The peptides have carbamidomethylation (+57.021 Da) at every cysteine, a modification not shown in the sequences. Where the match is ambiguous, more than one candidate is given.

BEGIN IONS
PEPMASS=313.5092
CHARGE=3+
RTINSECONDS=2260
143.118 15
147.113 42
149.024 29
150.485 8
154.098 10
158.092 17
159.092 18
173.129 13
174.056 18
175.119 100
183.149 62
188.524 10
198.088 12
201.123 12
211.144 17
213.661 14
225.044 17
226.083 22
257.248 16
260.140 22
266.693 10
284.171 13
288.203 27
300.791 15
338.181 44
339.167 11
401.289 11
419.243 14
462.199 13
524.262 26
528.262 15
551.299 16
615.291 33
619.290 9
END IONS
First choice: IPLSPM[Oxidation]HK
Reliability: very strong
Molecular formula: C42H71N11O11S; Share of listed intensity explained: 25%; Bond coverage: 5 of 7; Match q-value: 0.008; Protein match: Ectonucleotide pyrophosphatase/phosphodiesterase family member 1 (Enpp1, Q924C3); Protein positions: 699-706; Protein's organism: Rattus norvegicus; Observed mass: 937.506 Da; Residues the ladder does not order: I1-P2, P5-M6
Peak identities: {"y1 +K": 147.11, "y2 +H": 284.17, "y4 +PM[Oxidation]": 528.26, "y5 +S": 615.29, "b2 +IP": 211.14, "a2": 183.15}

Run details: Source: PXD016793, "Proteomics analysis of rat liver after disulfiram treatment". In terms of species, the sample is from Rattus norvegicus. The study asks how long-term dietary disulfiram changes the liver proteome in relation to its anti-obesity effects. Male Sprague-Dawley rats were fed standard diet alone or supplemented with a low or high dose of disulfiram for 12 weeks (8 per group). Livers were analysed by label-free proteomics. Conditions of this sample: strain: Sprague-Dawley; material: liver; treatment: none (standard diet alone); dose: 0 mg/kg body weight; medium: standard diet; time: 12 weeks. The digesting enzyme was trypsin. Instrument and fragmentation method: Q Exactive, HCD.